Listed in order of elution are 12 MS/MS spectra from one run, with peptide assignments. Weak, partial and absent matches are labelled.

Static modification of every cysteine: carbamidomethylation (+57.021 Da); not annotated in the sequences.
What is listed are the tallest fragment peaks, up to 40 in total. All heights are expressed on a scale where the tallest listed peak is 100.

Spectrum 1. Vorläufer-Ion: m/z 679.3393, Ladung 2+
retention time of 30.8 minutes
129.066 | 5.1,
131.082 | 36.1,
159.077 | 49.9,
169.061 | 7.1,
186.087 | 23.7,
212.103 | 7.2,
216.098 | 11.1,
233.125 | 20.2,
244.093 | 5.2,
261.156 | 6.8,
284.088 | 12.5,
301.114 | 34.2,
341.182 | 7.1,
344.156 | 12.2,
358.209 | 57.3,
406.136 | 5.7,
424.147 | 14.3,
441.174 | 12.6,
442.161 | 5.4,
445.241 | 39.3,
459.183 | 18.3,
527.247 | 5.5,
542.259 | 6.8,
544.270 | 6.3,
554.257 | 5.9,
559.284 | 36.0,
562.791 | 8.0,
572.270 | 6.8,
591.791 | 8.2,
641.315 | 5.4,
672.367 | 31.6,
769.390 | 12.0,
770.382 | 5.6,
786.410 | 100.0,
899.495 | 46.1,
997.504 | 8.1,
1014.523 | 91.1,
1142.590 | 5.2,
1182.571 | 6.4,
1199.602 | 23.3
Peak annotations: 261.156 y(2) +NK; 358.209 y(3) +P; 445.241 y(4) +S; 559.284 y(5) +N; 672.367 y(6) +L; 786.410 y(7) +N; 899.495 y(8) +I; 1014.523 y(9) +D; 1142.590 y(10) +Q; 1199.602 y(11) +G; 159.077 b(2) +SA; 216.098 b(3) +G; 344.156 b(4) +Q; 459.183 b(5) +D; 572.270 b(6) +I; 341.182 y(3)-NH3; 542.259 y(5)-NH3; 769.390 y(7)-NH3; 997.504 y(9)-NH3; 562.791 y(10)-H2O++; 1182.571 y(11)-NH3; 591.791 y(11)-NH3++; 441.174 b(5)-H2O; 442.161 b(5)-NH3; 554.257 b(6)-H2O; 131.082 a(2); 544.270 a(6); 129.066 int. AG; 186.087 int. GQ; 212.103 int. PN; 244.093 int. QD; 301.114 int. GQD
Ranking: {"SAGQDINLNSPNK": "99%"}

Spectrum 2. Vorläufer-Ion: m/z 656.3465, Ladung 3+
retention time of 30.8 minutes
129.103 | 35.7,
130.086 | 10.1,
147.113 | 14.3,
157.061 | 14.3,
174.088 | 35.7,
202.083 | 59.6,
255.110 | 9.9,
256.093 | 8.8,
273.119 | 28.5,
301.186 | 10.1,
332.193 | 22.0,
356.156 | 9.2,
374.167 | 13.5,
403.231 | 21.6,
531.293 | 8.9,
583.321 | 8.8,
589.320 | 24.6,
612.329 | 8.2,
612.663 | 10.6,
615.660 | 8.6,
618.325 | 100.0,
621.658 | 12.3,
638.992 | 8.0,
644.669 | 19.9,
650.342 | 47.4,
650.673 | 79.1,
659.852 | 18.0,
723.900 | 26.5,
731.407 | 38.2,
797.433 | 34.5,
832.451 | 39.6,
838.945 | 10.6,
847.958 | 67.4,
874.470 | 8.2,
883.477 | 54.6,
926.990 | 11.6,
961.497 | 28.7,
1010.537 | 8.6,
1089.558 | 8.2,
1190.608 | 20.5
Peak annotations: 147.113 y(1) +K; 332.193 y(3) +GQ; 403.231 y(4) +A; 531.293 y(5) +Q; 618.325 y(6) +S; 731.407 y(7) +L; 832.451 y(8) +T; 961.497 y(9) +E; 1089.558 y(10) +Q; 1190.608 y(11) +T; 659.852 y(12)++ +K; 723.900 y(13)++ +K; 129.103 y(1)-H2O; 130.086 y(1)-NH3; 650.342 parent-H2O+++; 650.673 parent-NH3+++
Ranking: {"(ac)-SDLYKKTQETLSQAGQK": "90%"}

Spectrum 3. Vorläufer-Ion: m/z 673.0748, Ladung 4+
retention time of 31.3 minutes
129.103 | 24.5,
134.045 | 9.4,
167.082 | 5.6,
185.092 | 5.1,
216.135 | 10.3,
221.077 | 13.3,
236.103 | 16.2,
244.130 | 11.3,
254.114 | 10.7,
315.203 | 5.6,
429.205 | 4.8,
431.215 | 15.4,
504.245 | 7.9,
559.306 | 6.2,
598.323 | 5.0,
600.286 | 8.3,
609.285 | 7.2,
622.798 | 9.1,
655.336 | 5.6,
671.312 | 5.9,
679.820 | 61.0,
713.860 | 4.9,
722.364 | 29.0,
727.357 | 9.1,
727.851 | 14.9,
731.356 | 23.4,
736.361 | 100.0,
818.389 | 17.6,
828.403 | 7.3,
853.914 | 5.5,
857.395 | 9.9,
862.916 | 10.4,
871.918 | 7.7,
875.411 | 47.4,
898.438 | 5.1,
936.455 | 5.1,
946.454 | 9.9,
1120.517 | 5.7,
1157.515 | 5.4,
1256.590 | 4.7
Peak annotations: 134.045 y(1) +D; 221.077 y(2) +S; 431.215 y(4) +PL; 559.306 y(5) +K; 731.356 y(7) +GD; 818.389 y(8) +S; 875.411 y(9) +G; 946.454 y(10) +A; 1120.517 y(12) +SS; 609.285 y(13)++ +P; 216.135 b(2) +SK; 315.203 b(3) +V; 622.798 b(12)++; 679.820 b(13)++ +N; 736.361 b(14)++ +L; 828.403 b(16)++ +PS; 871.918 b(17)++ +S; 857.395 y(9)-H2O; 429.205 y(9)-H2O++; 600.286 y(13)-H2O++; 671.312 b(13)-NH3++; 727.357 b(14)-H2O++; 727.851 b(14)-NH3++; 862.916 b(17)-H2O++; 898.438 b(18)-H2O++; 167.082 int. PS-H2O; 185.092 int. PS; 244.130 int. DK
Ranking: {"SKVVGDRENGSDNLPSSAGSGDKPLSD via the M+1 peak": "90%"}

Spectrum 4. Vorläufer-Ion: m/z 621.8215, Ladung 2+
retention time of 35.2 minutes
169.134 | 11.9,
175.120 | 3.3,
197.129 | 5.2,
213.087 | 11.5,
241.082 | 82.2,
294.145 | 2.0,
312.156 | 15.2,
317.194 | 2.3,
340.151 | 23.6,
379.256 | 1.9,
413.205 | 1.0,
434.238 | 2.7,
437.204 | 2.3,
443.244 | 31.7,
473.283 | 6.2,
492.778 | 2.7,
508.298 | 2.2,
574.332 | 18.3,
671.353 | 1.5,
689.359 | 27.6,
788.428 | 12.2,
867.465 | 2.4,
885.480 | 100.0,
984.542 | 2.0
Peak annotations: 175.120 y(1) +R; 317.194 y(3) +AA; 473.283 y(5) +GV; 574.332 y(6) +T; 689.359 y(7) +D; 788.428 y(8) +V; 885.480 y(9) +P; 443.244 y(9)++; 984.542 y(10) +V; 492.778 y(10)++; 671.353 y(7)-H2O; 867.465 y(9)-H2O; 434.238 y(9)-H2O++; 241.082 b(2)-H2O; 340.151 b(3)-H2O; 437.204 b(4)-H2O; 169.134 int. VP-CO; 197.129 int. VP; 312.156 int. DVP; 413.205 int. PVDT
Ranking: {"(ac)-TDVPVDTGVAAR": "99%"}

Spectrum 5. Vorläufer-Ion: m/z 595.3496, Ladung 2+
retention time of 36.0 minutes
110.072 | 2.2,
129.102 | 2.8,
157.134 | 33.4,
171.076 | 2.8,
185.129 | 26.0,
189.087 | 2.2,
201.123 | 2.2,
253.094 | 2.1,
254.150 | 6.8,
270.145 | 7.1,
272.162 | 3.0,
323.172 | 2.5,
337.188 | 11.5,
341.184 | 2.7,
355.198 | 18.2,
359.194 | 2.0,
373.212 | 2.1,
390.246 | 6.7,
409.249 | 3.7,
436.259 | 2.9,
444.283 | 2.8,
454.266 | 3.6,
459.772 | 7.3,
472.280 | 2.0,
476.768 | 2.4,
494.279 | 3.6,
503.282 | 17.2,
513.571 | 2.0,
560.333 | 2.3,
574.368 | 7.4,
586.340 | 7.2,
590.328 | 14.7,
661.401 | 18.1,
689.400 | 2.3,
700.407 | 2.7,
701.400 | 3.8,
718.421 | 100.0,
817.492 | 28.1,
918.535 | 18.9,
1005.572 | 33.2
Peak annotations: 390.246 y(3) +SRK; 574.368 y(5) +AI; 661.401 y(6) +S; 718.421 y(7) +G; 817.492 y(8) +V; 409.249 y(8)++; 918.535 y(9) +T; 459.772 y(9)++; 1005.572 y(10) +S; 185.129 b(2) +AL; 272.162 b(3) +S; 373.212 b(4) +T; 472.280 b(5) +V; 129.102 y(1)-H2O; 700.407 y(7)-H2O; 701.400 y(7)-NH3; 494.279 y(10)-H2O++; 254.150 b(3)-H2O; 355.198 b(4)-H2O; 454.266 b(5)-H2O; 157.134 a(2); 444.283 a(5); 586.340 parent-H2O++; 171.076 int. ST-H2O; 189.087 int. ST; 201.123 int. LS; 359.194 int. SAIS
Ranking: {"ALSTVGSAISRK": "99%"}

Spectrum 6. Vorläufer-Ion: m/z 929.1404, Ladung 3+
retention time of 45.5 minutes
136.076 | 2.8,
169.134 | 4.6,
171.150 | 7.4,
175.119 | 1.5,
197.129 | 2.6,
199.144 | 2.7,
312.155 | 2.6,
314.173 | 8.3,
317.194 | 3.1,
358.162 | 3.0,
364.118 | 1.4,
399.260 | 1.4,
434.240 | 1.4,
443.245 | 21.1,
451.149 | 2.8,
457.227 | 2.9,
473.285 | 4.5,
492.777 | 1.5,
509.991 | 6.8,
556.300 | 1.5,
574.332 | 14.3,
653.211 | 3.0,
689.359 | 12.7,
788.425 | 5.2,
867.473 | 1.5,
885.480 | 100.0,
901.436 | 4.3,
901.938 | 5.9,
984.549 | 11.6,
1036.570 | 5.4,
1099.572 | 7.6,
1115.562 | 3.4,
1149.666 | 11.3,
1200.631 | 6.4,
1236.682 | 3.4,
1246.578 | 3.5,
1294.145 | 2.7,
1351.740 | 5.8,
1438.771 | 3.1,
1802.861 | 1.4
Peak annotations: 175.119 y(1) +R; 317.194 y(3) +AA; 473.285 y(5) +GV; 574.332 y(6) +T; 689.359 y(7) +D; 788.425 y(8) +V; 885.480 y(9) +P; 443.245 y(9)++; 984.549 y(10) +V; 492.777 y(10)++; 1099.572 y(11) +D; 1200.631 y(12) +T; 901.436 b(17)++; 867.473 y(9)-H2O; 434.240 y(9)-H2O++; 169.134 int. VP-CO; 197.129 int. VP; 312.155 int. DVP; 901.938 b(17)++ 13C
Ranking: {"IN(deam)LNSPNKGLLSDSMTDVPVDTGVAAR": "35%", "INLN(deam)SPNKGLLSDSMTDVPVDTGVAAR": "35%", "INLNSPN(deam)KGLLSDSMTDVPVDTGVAAR": "20%"}
Positional isomers that this scan does not fully resolve.

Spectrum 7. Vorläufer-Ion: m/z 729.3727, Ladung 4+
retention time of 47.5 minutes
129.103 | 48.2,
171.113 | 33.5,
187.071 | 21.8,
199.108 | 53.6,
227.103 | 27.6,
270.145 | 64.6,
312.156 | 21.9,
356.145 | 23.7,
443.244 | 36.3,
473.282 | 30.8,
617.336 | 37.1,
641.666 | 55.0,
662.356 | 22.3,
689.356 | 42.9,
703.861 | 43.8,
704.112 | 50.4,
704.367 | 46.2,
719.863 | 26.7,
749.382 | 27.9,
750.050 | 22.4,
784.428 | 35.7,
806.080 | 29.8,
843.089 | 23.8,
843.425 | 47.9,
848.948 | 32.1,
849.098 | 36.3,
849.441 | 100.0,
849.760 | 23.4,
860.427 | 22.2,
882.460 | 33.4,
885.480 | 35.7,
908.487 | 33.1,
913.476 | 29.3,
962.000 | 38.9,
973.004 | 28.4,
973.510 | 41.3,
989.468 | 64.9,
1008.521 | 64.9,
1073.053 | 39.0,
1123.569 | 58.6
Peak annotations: 199.108 b(2) +TP; 270.145 b(3) +A; 171.113 a(2)
Ranking: {"TPAVEGLTEAEEEELRAELTKVEEEI": "60%", "another sequence or form": "40%"}

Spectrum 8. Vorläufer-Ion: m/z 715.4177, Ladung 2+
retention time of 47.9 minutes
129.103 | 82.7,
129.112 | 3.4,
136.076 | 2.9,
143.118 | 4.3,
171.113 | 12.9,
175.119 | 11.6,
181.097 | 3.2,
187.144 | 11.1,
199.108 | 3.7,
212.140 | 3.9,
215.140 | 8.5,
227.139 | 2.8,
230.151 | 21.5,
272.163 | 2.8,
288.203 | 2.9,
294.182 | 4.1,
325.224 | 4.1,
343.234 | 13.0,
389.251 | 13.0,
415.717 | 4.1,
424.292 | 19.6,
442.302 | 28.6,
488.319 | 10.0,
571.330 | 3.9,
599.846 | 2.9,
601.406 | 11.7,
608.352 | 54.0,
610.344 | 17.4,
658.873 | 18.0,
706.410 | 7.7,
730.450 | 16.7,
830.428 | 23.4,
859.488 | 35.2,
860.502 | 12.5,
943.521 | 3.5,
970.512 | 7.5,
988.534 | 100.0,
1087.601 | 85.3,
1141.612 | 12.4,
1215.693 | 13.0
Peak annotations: 175.119 y(1) +R; 288.203 y(2) +L; 389.251 y(3) +T; 488.319 y(4) +V; 601.406 y(5) +I; 730.450 y(6) +E; 859.488 y(7) +E; 988.534 y(8) +E; 1087.601 y(9) +V; 1215.693 y(10) +K; 608.352 y(10)++; 658.873 y(11)++ +T; 215.140 b(2) +LT; 343.234 b(3) +K; 442.302 b(4) +V; 970.512 y(8)-H2O; 325.224 b(3)-H2O; 424.292 b(4)-H2O; 187.144 a(2); 706.410 parent-H2O++; 212.140 int. TK-H2O; 230.151 int. TK; 129.112 imm. R
Ranking: {"LTKVEEEIVTLR": "99%"}

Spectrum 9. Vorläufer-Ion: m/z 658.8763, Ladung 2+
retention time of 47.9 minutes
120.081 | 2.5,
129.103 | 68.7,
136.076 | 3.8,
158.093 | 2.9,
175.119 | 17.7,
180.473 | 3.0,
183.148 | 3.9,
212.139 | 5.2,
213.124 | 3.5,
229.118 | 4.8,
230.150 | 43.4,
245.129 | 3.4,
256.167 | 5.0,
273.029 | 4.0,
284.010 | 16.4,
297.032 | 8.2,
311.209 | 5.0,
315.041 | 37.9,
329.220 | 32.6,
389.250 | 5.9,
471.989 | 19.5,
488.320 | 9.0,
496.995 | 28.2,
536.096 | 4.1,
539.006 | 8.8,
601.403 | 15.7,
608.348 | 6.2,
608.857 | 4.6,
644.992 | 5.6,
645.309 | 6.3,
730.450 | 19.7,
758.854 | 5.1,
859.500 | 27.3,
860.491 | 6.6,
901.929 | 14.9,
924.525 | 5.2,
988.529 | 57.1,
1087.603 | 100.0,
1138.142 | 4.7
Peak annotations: 175.119 y(1) +R; 389.250 y(3) +TL; 488.320 y(4) +V; 601.403 y(5) +I; 730.450 y(6) +E; 859.500 y(7) +E; 988.529 y(8) +E; 1087.603 y(9) +V; 608.348 y(10)++ +K; 230.150 b(2) +TK; 329.220 b(3) +V; 158.093 y(1)-NH3; 212.139 b(2)-H2O; 213.124 b(2)-NH3; 311.209 b(3)-H2O; 229.118 int. VE
Ranking: {"TKVEEEIVTLR": "99%"}

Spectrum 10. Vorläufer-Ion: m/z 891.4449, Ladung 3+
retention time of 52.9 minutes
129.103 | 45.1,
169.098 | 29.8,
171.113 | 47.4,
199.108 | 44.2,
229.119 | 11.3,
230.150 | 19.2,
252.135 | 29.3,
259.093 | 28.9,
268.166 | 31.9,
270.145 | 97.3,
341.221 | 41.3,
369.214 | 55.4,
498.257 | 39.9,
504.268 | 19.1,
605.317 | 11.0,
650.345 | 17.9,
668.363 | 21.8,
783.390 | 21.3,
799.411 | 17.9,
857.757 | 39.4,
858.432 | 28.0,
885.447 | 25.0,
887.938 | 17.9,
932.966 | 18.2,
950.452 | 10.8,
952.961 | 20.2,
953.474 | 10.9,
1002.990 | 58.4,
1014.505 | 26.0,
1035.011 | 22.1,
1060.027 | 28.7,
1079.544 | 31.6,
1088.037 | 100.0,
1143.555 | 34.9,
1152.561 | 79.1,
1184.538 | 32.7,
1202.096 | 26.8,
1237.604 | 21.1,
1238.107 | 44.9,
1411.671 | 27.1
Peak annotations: 504.268 y(4); 605.317 y(5) +T; 887.938 y(15)++; 1002.990 y(17)++ +TE; 1088.037 y(19)++ +GL; 1152.561 y(20)++ +E; 1202.096 y(21)++ +V; 1237.604 y(22)++ +A; 857.757 y(23)+++ +P; 199.108 b(2) +TP; 270.145 b(3) +A; 369.214 b(4) +V; 498.257 b(5) +E; 668.363 b(7) +GL; 259.093 y(2)-H2O; 1143.555 y(20)-H2O++; 252.135 b(3)-H2O; 171.113 a(2); 341.221 a(4); 885.447 parent-H2O+++; 169.098 int. PA; 229.119 int. VE; 230.150 int. TK; 268.166 int. PAV; 1238.107 y(22)++ 13C
Ranking: {"TPAVEGLTEAEEEELRAELTKVEE": "90%"}

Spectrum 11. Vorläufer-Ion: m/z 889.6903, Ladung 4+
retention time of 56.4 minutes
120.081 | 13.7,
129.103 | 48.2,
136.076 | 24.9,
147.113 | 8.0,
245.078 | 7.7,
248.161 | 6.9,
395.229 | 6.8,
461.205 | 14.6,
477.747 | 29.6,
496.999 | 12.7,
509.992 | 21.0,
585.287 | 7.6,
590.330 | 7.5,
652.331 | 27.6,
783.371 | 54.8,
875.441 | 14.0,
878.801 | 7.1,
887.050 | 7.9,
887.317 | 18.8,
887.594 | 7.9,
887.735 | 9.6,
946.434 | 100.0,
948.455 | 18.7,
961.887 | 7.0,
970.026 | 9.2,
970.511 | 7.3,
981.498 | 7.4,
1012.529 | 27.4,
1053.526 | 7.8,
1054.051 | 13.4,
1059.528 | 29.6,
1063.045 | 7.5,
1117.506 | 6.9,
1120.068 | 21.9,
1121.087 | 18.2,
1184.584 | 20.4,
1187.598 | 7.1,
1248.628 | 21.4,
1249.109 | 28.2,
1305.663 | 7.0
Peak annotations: 147.113 y(1) +K; 248.161 y(2) +T; 395.229 y(3) +F; 652.331 y(5) +EQ; 783.371 y(6) +M; 946.434 y(7) +Y; 1059.528 y(8) +L; 875.441 b(8); 1120.068 b(21)++; 1184.584 b(22)++ +E; 1248.628 b(23)++ +Q; 129.103 y(1)-H2O; 585.287 y(9)-H2O++; 477.747 b(9)-H2O++; 245.078 int. DE; 461.205 int. PFTD; 120.081 imm. F; 136.076 imm. Y
Ranking: {"LKPSGNMFPTIGDVHLAPFTDEQLYMEQFTK via the M+1 peak": "85%", "another sequence or form": "15%"}

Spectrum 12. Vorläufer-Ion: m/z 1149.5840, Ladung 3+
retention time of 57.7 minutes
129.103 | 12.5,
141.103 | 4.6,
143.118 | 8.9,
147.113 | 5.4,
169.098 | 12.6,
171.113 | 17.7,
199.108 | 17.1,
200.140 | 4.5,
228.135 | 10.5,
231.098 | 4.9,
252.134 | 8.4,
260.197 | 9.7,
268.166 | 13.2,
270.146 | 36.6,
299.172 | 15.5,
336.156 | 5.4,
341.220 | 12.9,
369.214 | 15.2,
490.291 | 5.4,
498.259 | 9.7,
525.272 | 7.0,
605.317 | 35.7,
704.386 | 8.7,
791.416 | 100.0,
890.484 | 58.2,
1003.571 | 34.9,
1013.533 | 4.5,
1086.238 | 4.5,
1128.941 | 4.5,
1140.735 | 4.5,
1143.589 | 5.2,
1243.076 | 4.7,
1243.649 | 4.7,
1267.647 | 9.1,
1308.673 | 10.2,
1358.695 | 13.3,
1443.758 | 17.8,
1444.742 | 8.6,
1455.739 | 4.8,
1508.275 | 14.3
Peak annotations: 147.113 y(1) +K; 260.197 y(2) +I; 490.291 y(4) +ET; 605.317 y(5) +D; 704.386 y(6) +V; 791.416 y(7) +S; 890.484 y(8) +V; 1003.571 y(9) +I; 129.103 y(1)-H2O; 1143.589 parent-H2O+++; 141.103 int. PA-CO; 169.098 int. PA; 200.140 int. IN-CO; 228.135 int. IN; 231.098 int. ET; 299.172 int. INA
Ranking: {"(ac)-FVWEPAMVRINALTAASEAACLIVSVDETIK": "90%"}

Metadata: The sample material stems from Homo sapiens. How were the ions fragmented? By HCD.